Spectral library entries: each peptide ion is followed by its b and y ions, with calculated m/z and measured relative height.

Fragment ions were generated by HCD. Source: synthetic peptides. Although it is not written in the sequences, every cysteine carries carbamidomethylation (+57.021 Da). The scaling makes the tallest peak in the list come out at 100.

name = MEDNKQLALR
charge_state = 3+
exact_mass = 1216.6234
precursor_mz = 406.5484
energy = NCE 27
[175.1190,34] y1
[180.1237,2] y3^2
[236.6657,3] y4^2
[261.0904,23] b2
[288.2030,27] y2
[300.6950,1] y5^2
[309.6312,1] b5^2
[359.2401,86] y3
[364.7425,19] y6^2
[373.6605,2] b6^2
[376.1173,8] b3
[421.7640,52] y7^2
[430.2025,1] b7^2
[472.3242,100] y4
[479.2774,58] y8^2
[490.1602,4] b4
[543.7988,84] y9^2
[600.3828,62] y5
[618.2552,5] b5
[728.4777,8] y6
[746.3138,6] b6
[842.5207,2] y7
[859.3978,1] b7
[957.5476,1] y8
END

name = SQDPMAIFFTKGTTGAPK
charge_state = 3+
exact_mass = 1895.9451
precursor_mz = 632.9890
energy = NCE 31
[147.1128,17] y1
[216.0979,76] b2
[244.1656,54] y2
[315.2027,3] y3
[331.1248,39] b3
[504.2797,3] y10^2
[574.3195,3] y6
[577.8138,16] y11^2
[631.3409,22] y7
[634.3559,12] y12^2
[669.8745,19] y13^2
[735.3947,14] y14^2
[759.4359,14] y8
[783.9211,100] y15^2
[841.4346,52] y16^2
[860.4836,20] y9
[1007.5520,29] y10
[1154.6205,40] y11
[1267.7045,13] y12
[1338.7416,5] y13
END

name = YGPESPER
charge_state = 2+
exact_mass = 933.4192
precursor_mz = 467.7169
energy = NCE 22
[175.1190,1] y1
[221.0921,7] b2
[304.1616,1] y2
[318.1448,1] b3
[357.6745,100] y6^2
[386.1852,13] y7^2
[401.2143,6] y3
[447.1874,3] b4
[488.2463,10] y4
[534.2195,1] b5
[617.2889,3] y5
[714.3417,10] y6
[760.3148,1] b7
[771.3632,10] y7
END

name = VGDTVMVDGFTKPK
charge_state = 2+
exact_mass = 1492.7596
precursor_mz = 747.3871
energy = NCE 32
[147.1128,22] y1
[157.0972,6] b2
[244.1656,32] y2
[272.1241,22] b3
[372.2605,9] y3
[373.1718,37] b4
[472.2402,11] b5
[473.3082,9] y4
[511.7706,4] y9^2
[603.2807,10] b6
[611.8287,5] y11^2
[620.3766,4] y5
[669.3421,3] y12^2
[677.3981,31] y6
[697.8528,4] y13^2
[702.3491,4] b7
[792.4250,38] y7
[817.3760,3] b8
[891.4935,47] y8
[1022.5339,100] y9
[1121.6023,19] y10
[1222.6500,5] y11
[1337.6770,3] y12
[1394.6985,4] y13
END

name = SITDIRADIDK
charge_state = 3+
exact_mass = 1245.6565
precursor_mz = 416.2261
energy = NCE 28
[147.1128,17] y1
[201.1234,16] b2
[262.1397,11] y2
[302.1711,1] b3
[359.1981,1] y6^2
[375.2238,10] y3
[379.2138,1] b7^2
[415.7402,67] y7^2
[417.1980,1] b4
[473.2536,7] y8^2
[490.2508,1] y4
[523.7775,100] y9^2
[550.7828,1] b10^2
[561.2878,1] y5
[580.3195,4] y10^2
[686.3832,1] b6
[717.3890,1] y6
[757.4203,1] b7
[830.4730,1] y7
[945.5000,1] y8
END

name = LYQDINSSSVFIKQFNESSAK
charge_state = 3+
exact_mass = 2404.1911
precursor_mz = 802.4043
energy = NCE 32
[147.1128,25] y1
[218.1499,20] y2
[277.1547,72] b2
[305.1819,27] y3
[392.2140,38] y4
[405.2133,21] b3
[519.7643,19] y9^2
[520.2402,43] b4
[521.2566,25] y5
[576.3064,6] y10^2
[633.3243,5] b5
[635.2995,38] y6
[649.8406,20] y11^2
[699.3748,14] y12^2
[742.8908,14] y13^2
[747.3672,5] b6
[782.3679,49] y7
[786.4069,25] y14^2
[829.9229,44] y15^2
[886.9443,100] y16^2
[910.4265,74] y8
[943.4863,47] y17^2
[1000.9998,81] y18^2
[1038.5215,93] y9
[1065.0291,41] y19^2
[1146.5608,9] y20^2
[1151.6055,43] y10
[1298.6740,72] y11
[1397.7423,17] y12
[1484.7744,14] y13
[1571.8064,13] y14
[1658.8384,8] y15
[1772.8813,6] y16
END

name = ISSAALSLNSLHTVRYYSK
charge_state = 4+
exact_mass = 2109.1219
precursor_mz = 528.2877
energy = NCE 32
[147.1128,5] y1
[199.1077,1] y3^2
[201.1234,30] b2
[234.1448,4] y2
[359.1925,2] b4
[397.2082,2] y3
[430.2296,9] b5
[456.5737,2] y11^3
[458.7480,3] y7^2
[494.2684,4] y12^3
[523.2791,9] y13^3
[527.2775,13] y8^2
[543.3137,1] b6
[560.2715,3] y4
[560.9738,9] y14^3
[583.8195,5] y9^2
[584.6528,4] y15^3
[608.3318,5] y16^3
[626.3354,1] b17^3
[627.3355,14] y10^2
[637.3425,4] y17^3
[655.3461,1] b18^3
[666.3532,2] y18^3
[684.3569,40] y11^2
[716.3726,4] y5
[740.8990,24] y12^2
[784.4150,100] y13^2
[815.4410,2] y6
[840.9570,42] y14^2
[876.4756,35] y15^2
[911.9941,13] y16^2
[916.4887,6] y7
[955.5101,2] y17^2
[1053.5476,5] y8
[1367.7067,1] y11
END

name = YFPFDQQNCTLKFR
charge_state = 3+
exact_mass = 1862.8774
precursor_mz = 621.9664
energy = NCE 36
[175.1190,65] y1
[311.1390,25] b2
[322.1874,72] y2
[412.7260,4] y6^2
[450.2823,75] y3
[469.7475,7] y7^2
[533.7767,15] y8^2
[563.3664,43] y4
[597.8060,26] y9^2
[655.3195,39] y10^2
[664.4141,56] y5
[728.8537,67] y11^2
[777.3801,74] y12^2
[824.4447,60] y6
[938.4877,100] y7
[1066.5463,65] y8
[1194.6049,28] y9
[1309.6317,45] y10
END

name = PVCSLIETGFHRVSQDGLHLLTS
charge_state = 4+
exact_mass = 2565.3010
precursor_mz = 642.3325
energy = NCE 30
[106.0499,16] y1
[197.1284,40] b2
[207.0975,45] y2
[320.1816,5] y3
[357.1591,24] b3
[444.1911,19] b4
[556.2935,6] y15^3
[557.2752,52] b5
[570.3246,7] y5
[589.9761,9] y16^3
[609.6333,5] b16^3
[628.6404,14] b17^3
[632.9903,2] y17^3
[666.3351,13] b18^3
[670.3593,33] b6
[712.0215,100] b19^3
[731.8917,16] y13^2
[737.3903,2] y20^3
[740.4301,8] y7
[749.7161,30] b20^3
[787.4108,6] b21^3
[790.7339,16] y21^3
[799.4019,13] b7
[805.4259,7] y14^2
[823.7567,2] y22^3
[833.9366,22] y15^2
[855.4570,5] y8
[884.4604,27] y16^2
[913.9464,2] b16^2
[942.4571,13] b17^2
[948.9818,35] y17^2
[998.9991,33] b18^2
[1005.5238,9] y18^2
[1062.0658,3] y19^2
[1067.5286,5] b19^2
[1105.5818,5] y20^2
[1124.0706,2] b20^2
END

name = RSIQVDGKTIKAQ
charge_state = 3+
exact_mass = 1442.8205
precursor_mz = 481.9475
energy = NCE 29
[147.0764,41] y1
[218.1135,19] y2
[243.1452,18] b4^2
[244.1404,2] b2
[280.6738,3] y5^2
[292.6794,1] b5^2
[344.7213,10] y6^2
[346.2085,26] y3
[350.1928,1] b6^2
[357.2245,25] b3
[373.2320,70] y7^2
[430.7455,11] y8^2
[442.7511,1] b8^2
[459.2926,21] y4
[480.2797,5] y9^2
[485.2831,68] b4
[493.2749,14] b9^2
[544.3090,2] y10^2
[549.8170,8] b10^2
[560.3402,71] y5
[584.3515,26] b5
[613.8644,15] b11^2
[644.3670,2] y12^2
[649.3830,27] b12^2
[688.4352,5] y6
[699.3784,100] b6
[745.4567,13] y7
[756.3999,23] b7
[860.4836,14] y8
[884.4948,8] b8
[959.5520,3] y9
[985.5425,1] b9
[1098.6266,3] b10
END